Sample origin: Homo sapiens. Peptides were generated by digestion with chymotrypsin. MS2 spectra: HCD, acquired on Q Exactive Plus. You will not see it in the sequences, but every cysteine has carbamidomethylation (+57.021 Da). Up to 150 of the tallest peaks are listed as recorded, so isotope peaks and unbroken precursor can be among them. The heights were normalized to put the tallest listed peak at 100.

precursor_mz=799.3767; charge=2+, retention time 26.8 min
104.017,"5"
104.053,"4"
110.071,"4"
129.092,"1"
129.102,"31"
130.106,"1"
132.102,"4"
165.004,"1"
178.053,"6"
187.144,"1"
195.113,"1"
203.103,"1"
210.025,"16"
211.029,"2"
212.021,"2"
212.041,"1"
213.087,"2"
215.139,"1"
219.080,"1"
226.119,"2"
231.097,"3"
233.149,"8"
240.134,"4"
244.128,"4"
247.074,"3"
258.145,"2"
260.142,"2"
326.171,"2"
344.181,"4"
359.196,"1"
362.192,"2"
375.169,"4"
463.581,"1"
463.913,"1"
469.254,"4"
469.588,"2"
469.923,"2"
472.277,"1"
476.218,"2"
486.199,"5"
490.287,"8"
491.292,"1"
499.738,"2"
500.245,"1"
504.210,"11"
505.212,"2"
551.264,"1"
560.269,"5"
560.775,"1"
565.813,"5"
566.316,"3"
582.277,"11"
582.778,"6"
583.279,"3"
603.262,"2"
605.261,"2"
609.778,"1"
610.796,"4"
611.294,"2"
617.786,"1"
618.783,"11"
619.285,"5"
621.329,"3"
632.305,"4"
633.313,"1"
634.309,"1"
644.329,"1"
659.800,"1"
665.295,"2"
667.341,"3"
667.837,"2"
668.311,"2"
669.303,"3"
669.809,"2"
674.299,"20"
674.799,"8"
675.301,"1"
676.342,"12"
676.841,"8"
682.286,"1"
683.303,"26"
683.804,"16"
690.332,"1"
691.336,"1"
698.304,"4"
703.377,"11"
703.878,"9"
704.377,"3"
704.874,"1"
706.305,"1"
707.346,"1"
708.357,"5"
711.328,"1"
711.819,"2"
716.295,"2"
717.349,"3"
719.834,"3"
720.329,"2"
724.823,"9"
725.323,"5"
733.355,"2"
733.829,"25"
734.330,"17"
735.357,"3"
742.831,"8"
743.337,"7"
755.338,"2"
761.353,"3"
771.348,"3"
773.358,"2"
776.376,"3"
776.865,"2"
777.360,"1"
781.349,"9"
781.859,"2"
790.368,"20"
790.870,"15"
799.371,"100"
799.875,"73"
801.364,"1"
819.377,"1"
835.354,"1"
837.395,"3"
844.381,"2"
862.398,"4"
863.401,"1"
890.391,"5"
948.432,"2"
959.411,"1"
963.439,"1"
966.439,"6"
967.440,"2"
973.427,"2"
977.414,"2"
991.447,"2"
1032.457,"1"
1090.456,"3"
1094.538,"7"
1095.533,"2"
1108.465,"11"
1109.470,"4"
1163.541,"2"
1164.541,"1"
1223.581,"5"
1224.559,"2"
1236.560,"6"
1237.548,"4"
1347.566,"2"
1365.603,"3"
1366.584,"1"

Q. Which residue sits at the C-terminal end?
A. Leucine or isoleucine, L/I.

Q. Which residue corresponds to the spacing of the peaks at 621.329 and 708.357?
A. Observed 87.028, residue mass 87.032, matched to serine (S).

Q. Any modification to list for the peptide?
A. None.

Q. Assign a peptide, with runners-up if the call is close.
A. MDKEKEESMKETL
ID confidence: 0.99

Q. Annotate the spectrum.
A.
- 132.102: y1
- 233.149: y2
- 362.192: y3
- 490.287: y4
- 621.329: y5
- 708.357: y6
- 837.395: y7
- 966.439: y8
- 1094.538: y9
- 1223.581: y10
- 676.342: y11^2
- 247.074: b2
- 375.169: b3
- 504.210: b4
- 632.305: b5
- 761.353: b6
- 890.391: b7
- 977.414: b8
- 1108.465: b9
- 1236.560: b10
- 618.783: b10^2
- 1365.603: b11
- 683.303: b11^2
- 733.829: b12^2
- 215.139: y2-H2O
- 344.181: y3-H2O
- 472.277: y4-H2O
- 948.432: y8-H2O
- 667.341: y11-H2O^2
- 486.199: b4-H2O
- 959.411: b8-H2O
- 1090.456: b9-H2O
- 609.778: b10-H2O^2
- 674.299: b11-H2O^2
- 724.823: b12-H2O^2
- 219.080: a2
- 476.218: a4
- 733.355: a6
- 862.398: a7
- 790.368: p-H2O^2
- 799.371: p^2
- 203.103: ET-CO internal
- 213.087: ET-H2O internal
- 231.097: ET internal
- 240.134: KE-H2O internal
- 244.128: DK internal
- 258.145: KE internal
- 260.142: MK internal
- 104.053: imm M
- 491.292: y4 M+1
- 505.212: b4 M+1
- 619.285: b10^2 M+1
- 633.313: b5 M+1
- 674.799: b11-H2O^2 M+1
- 675.301: b11-H2O^2 M+2
- 676.841: y11^2 M+1
- 683.804: b11^2 M+1
- 725.323: b12-H2O^2 M+1
- 734.330: b12^2 M+1
- 790.870: p-H2O^2 M+1
- 799.875: p^2 M+1
- 863.401: a7 M+1
- 967.440: y8 M+1
- 1095.533: y9 M+1
- 1109.470: b9 M+1

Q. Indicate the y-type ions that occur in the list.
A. y1, y2, y3, y4, y5, y6, y7, y8, y9, y10 and y11.

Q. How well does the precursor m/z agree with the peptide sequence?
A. Theoretical m/z = 799.3760, thus error = +0.8 ppm.

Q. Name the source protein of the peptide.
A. Putative dehydrogenase/reductase SDR family member 4-like 1 (DHRS4L1, P0CG22), residues 228 to 240; number of other genes with the same peptide: 1.

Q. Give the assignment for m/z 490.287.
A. That's y4 at m/z 490.287, in other words the last 4 residues (KETL), charge 1+.